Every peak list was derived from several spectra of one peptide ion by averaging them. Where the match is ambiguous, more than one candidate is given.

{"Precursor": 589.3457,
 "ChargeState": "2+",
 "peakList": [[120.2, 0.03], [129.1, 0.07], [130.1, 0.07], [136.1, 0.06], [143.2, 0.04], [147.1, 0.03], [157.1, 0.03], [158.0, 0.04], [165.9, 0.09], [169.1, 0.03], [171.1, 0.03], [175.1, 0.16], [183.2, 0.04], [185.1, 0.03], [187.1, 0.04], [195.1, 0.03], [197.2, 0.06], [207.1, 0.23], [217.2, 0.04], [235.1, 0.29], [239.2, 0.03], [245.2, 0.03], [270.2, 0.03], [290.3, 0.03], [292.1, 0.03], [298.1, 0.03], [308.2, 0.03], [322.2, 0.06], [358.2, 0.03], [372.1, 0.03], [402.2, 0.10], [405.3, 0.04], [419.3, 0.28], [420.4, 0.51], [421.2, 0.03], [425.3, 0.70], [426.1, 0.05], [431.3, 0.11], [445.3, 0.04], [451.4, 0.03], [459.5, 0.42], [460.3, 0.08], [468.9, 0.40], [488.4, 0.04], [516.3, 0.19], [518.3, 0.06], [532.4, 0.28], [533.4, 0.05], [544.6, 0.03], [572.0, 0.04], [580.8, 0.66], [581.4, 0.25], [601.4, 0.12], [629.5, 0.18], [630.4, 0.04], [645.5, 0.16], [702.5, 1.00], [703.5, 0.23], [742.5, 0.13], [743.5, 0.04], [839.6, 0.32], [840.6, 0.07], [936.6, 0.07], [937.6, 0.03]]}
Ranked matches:
#1 QIPHGLLPFR	0.99
Mods: none
Monoisotopic mass: 1176.6768 Da
Explained intensity: 58%
Backbone bonds with an ion: 7 of 9
Residues whose order the peaks leave open: Q1-I2, P8-F9
Identified fragments: 120.2 immonium F | 157.1 y1-H2O | 158.0 y1-NH3 | 175.1 y1 | 402.2 y3-NH3 | 419.3 y3 | 420.4 y7²⁺ | 468.9 y8²⁺ | 516.3 b5-NH3 | 532.4 y4 | 580.8 parent-H2O²⁺ | 629.5 b6-NH3 | 630.4 b6-NH3 iso1 | 645.5 y5 | 702.5 y6 | 703.5 y6 iso1 | 742.5 b7-NH3 | 743.5 b7-NH3 iso1 | 839.6 y7 | 840.6 y7 iso1 | 936.6 y8 | 937.6 y8 iso1

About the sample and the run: The material is from Zea mays. Fragmented using HCD. Expect fragment mass errors of up to 0.5 m/z.